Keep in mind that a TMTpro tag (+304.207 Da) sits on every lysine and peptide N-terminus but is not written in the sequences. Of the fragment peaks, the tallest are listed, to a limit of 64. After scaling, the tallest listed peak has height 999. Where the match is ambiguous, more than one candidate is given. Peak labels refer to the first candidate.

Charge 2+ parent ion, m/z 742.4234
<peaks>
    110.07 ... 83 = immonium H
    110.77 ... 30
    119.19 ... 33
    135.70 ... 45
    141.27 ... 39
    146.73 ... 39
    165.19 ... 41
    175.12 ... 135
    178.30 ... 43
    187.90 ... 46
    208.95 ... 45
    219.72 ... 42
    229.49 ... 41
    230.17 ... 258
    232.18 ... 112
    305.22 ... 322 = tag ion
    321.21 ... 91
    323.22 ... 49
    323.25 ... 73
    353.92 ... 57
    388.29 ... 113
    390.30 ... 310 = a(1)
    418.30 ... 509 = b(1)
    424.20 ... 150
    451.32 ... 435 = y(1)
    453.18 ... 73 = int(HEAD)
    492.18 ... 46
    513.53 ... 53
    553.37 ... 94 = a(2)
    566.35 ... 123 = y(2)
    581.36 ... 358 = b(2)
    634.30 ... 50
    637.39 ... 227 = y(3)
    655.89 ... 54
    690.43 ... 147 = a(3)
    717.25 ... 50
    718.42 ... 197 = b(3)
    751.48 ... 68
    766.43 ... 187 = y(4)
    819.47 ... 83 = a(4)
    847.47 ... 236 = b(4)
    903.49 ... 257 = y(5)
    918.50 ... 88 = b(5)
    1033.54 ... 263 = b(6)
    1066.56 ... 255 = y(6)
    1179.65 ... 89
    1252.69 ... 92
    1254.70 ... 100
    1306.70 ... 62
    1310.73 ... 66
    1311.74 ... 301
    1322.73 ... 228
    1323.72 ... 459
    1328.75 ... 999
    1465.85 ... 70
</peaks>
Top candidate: LYHEADK
Estimated confidence: 99%
PTMs: only the fixed ones
Elemental formula: C55[13C]14H108N12[15N]4O19
Monoisotopic mass: 1482.8328 Da
Precursor error: -0.4 ppm
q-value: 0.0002
Taxon: Mus musculus
Observed mass: 1482.832 Da

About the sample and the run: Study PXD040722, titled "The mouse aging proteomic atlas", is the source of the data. Sample species: Mus musculus. Experimental condition: strain: C57BL/6J; genotype: wild type; mixed in run: ages 6, 15, 24 and 30 months. Proteolysis was carried out with trypsin. Acquisition was done on Orbitrap Fusion Lumos.